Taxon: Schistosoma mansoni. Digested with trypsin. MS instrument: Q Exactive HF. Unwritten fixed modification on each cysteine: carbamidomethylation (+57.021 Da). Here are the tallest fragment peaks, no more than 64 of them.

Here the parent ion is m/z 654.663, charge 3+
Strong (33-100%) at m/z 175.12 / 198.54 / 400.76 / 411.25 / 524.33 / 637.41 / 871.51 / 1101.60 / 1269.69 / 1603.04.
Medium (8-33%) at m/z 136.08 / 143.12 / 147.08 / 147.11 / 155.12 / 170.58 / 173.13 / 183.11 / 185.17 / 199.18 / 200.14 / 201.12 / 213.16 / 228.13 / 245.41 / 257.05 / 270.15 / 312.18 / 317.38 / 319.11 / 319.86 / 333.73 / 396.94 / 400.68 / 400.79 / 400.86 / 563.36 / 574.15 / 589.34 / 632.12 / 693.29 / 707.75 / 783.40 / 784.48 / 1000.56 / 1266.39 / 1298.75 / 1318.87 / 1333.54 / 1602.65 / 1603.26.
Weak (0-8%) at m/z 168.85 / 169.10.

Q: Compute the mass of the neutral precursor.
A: 1960.967 Da, from (m/z − 1.00728) × 3.

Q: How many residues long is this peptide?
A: A total of 18 residues.

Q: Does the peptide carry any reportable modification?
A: Yes, it has oxidation on M6.

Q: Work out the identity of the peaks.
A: internal PA at 169.10, a(2)+ at 173.13, y(1)+ at 175.12, b(2)-H2O+ at 183.11, internal IV-CO at 185.17, b(2)+ at 201.12, internal IV at 213.16, b(3)-H2O+ at 270.15, y(2)+ at 312.18, internal GM[+15.9949]N at 319.11, y(3)+ at 411.25, y(4)+ at 524.33, y(5)+ at 637.41, b(7)+ at 693.29, y(6)+ at 784.48, y(7)+ at 871.51, y(8)+ at 1000.56, y(9)+ at 1101.60, y(11)+ at 1269.69

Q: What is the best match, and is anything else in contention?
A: LSSSGM[+15.9949]NPATESFLIVHR
Probability: 99%

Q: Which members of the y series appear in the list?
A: y1, y2, y3, y4, y5, y6, y7, y8, y9 and y11.

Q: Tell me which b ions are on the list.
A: b2 and b7.

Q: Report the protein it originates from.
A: Ndr family, putative (A0A3Q0KBB7), residues 161 to 178.